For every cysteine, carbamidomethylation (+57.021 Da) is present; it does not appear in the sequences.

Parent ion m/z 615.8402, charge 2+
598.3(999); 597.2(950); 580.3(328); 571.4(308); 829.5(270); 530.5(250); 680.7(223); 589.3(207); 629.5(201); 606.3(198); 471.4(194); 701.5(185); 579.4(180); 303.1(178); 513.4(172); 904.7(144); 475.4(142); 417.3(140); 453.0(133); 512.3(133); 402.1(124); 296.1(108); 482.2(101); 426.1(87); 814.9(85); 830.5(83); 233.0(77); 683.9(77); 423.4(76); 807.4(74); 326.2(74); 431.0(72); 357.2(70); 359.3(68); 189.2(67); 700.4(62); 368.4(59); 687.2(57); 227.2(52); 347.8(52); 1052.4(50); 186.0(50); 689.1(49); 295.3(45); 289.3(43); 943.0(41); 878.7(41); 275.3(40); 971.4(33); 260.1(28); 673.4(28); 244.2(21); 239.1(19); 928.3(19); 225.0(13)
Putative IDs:
1) [Delta:H(2)C(2)]-EFVEAVLELR [0.85]
Mass error: +0.2 ppm; Share of listed intensity explained: 25%; Backbone bonds with an ion: 6 of 9; Source protein: Core histone macro-H2A.1 (MACROH2A1, O75367); Location: 237-246; Organism: Homo sapiens; Neutral mass: 1229.666 Da; Order not shown by the fragments: E1-F2, E8-R10
Annotation: 275.3 (a2); 303.1 (b2); 402.1 (b3); 417.3 (y3); 512.3 (y4-H2O); 513.4 (b4-H2O or y4-NH3); 530.5 (y4); 629.5 (y5); 673.4 (a6); 700.4 (y6); 701.5 (b6); 829.5 (y7); 830.5 (y7 13C)

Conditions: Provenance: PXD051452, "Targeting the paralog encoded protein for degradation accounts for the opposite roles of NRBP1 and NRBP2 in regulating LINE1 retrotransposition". Organism of origin: Homo sapiens. Conditions of this sample: strain: MCF-7; material: cells; extract: immunoprecipitate, in-gel trypsin digest. The proteins underwent trypsin digestion. Fragments were measured at unit resolution, so match them within 0.5 m/z.